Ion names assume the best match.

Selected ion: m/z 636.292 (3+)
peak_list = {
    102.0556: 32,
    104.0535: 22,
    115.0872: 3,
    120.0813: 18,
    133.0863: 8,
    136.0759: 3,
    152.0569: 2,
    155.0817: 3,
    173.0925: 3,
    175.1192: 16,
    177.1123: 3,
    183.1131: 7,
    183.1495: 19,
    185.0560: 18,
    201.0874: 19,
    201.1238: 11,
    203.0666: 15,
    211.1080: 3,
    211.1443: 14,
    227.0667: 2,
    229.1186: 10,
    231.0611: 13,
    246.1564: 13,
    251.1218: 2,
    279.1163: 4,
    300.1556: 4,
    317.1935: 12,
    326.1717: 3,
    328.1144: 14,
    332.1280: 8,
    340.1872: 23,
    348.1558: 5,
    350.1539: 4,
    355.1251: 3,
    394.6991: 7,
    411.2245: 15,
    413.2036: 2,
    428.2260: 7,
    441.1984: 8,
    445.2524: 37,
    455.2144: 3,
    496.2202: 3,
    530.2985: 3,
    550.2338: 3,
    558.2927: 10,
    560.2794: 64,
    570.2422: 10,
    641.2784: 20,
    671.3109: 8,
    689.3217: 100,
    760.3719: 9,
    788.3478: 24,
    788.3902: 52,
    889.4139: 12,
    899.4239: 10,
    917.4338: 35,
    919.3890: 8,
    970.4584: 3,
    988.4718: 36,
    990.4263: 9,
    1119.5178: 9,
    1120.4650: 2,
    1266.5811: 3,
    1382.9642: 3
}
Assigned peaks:
y1 175.1192
y2 246.1564
y3 317.1935
y4 445.2524
y5 560.2794
y6 689.3217
y7 788.3902
y7 2+ 394.6991
y8 917.4338
y9 988.4718
y10 1119.5178
y11 1266.5811
b2 231.0611
b3 328.1144
b4 441.1984
b5 570.2422
b6 641.2784
b7 788.3478
b8 919.3890
b9 990.4263
y4-NH3 428.2260
y6-H2O 671.3109
y8-H2O 899.4239
y9-H2O 970.4584
a2 203.0666
a4 413.2036
EA-CO internal 173.0925
PL-CO internal 183.1495
EA internal 201.0874
EV-CO internal 201.1238
EV-H2O internal 211.1080
PL internal 211.1443
EV internal 229.1186
FM-CO internal 251.1218
FM internal 279.1163
AEV internal 300.1556
DPL internal 326.1717
MAE internal 332.1280
PLE internal 340.1872
EAF internal 348.1558
AFM internal 350.1539
PLEA internal 411.2245
DPLE internal 455.2144
PLEAF internal 558.2927
imm(E) 102.0556
imm(M) 104.0535
imm(F) 120.0813
Sequences that fit:
- DDPLEAFMAEVEDQAAR 0.99
PTMs: none; Chemical formula: C80H123N21O31S; Monoisotopic mass: 1905.8415 Da; Intensity explained: 90%; Bond coverage: 15 of 16; Taxon: Homo sapiens

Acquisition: This one is from Homo sapiens. The study follows nerve growth factor (NGF)-induced TrkA signaling over time in human neuroblastoma SH-SY5Y cells with tetracycline-inducible TrkA expression. Triple SILAC-labelled cells were stimulated with NGF for different times and analysed at the phosphoproteome, interactome and proteome level, in biological replicates. Each run mixes three time points, one per SILAC label. Conditions of this sample: strain: SH-SY5Y; material: cells; genotype: tetracycline-inducible TrkA expression, induced; treatment: NGF, unstimulated control (SILAC mix); method: Q Exactive, triple SILAC labelling; extract: phosphopeptides, SCX fractionation and TiO2 enrichment; silac time points: 0, 10, 45 min; fraction: SCX S07_S08. Fragmentation used: HCD.